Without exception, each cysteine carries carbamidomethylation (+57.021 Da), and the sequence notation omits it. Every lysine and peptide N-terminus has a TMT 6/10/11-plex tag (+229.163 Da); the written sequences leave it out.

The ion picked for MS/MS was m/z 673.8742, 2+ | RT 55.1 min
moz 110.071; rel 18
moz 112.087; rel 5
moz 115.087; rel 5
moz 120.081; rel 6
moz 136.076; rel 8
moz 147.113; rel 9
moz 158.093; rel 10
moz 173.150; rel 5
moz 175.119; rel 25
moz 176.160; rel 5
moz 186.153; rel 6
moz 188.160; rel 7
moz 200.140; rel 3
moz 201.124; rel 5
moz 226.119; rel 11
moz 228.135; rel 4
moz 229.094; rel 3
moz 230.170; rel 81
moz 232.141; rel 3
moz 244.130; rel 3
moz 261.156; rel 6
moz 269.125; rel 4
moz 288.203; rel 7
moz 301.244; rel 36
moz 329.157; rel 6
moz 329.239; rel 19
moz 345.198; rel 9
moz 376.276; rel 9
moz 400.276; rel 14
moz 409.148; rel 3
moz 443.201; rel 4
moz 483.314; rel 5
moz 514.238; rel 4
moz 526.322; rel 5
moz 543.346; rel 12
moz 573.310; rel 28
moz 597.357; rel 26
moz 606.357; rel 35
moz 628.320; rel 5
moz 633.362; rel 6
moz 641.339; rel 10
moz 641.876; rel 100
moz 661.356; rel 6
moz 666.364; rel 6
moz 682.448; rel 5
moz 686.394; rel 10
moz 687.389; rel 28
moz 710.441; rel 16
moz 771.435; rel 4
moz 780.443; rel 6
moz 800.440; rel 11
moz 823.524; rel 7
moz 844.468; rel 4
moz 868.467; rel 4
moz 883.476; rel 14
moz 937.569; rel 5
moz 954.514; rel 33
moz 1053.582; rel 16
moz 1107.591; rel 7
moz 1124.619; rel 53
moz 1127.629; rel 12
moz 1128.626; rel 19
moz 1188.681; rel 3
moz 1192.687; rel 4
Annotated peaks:
175.12	y1 +R
232.14	y2 +G
573.31	y5 +LNN
686.39	y6 +I
800.44	y7 +N
329.24	b1 +V
400.28	b2 +A
661.36	b4 +M[Oxidation]N
158.09	y1-NH3
329.16	y3-NH3
443.20	y4-NH3
883.48	y8-CH4SO
954.51	y9-CH4SO
483.31	b3-CH4SO
597.36	b4-CH4SO
710.44	b5-CH4SO
823.52	b6-CH4SO
937.57	b7-CH4SO
301.24	a1
633.36	a4
641.88	p-CH4SO^2+
112.09	imm. R-NH3
230.17	cleaved tag
Proposed peptide: VAM[Oxidation]NILNNGR
ID confidence: almost certain, 99%
Chemical formula: C53[13C]4H100N17[15N]O17S; Calculated monoisotopic mass: 1345.7339 Da; Error: -0.0 ppm; Bonds covered: 7 of 9; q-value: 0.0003; Neutral mass: 1345.734 Da

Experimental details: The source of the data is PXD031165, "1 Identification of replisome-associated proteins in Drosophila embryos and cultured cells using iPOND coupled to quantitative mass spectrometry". The sample originates from Drosophila melanogaster. Sample details: extract: iPOND streptavidin pull-down of EdU-labelled nascent chromatin; multiplexed conditions: EdU pulse and thymidine chase replicates. Proteolytic enzyme: trypsin. Tandem mass spectra were obtained by HCD.